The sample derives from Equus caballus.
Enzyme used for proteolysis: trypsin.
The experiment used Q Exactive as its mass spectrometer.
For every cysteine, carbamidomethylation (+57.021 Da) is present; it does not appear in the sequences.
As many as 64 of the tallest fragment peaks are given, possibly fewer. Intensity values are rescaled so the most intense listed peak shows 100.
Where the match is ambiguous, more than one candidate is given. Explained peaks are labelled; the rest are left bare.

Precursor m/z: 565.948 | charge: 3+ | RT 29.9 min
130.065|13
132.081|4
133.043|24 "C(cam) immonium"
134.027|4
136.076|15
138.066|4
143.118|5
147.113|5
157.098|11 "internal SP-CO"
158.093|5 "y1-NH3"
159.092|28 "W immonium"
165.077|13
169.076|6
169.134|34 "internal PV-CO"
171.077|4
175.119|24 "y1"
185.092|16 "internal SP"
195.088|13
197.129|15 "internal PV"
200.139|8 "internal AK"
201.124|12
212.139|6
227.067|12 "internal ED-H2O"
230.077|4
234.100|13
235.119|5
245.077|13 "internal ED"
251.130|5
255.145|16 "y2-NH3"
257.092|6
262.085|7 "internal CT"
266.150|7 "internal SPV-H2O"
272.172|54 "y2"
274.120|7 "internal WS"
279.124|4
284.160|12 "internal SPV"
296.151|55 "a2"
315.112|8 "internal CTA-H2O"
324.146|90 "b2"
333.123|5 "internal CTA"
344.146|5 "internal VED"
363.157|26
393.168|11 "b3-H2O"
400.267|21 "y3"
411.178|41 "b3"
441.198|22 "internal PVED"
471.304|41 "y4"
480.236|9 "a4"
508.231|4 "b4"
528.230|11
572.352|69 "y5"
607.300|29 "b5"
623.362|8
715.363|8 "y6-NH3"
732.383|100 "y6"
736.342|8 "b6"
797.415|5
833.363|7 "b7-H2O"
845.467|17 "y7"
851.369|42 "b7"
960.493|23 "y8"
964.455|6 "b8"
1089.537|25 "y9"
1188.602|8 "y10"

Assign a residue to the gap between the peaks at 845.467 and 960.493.
The residue matching the gap of 115.026 is aspartate (D), residue mass 115.027.

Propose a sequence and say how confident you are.
HWSPVEDICTAKPR (0.99)

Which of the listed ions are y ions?
y1, y2, y3, y4, y5, y6, y7, y8, y9 and y10.

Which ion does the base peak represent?
The annotation at m/z 732.383 is y6, which stands for the last 6 residues (CTAKPR), charge 1+.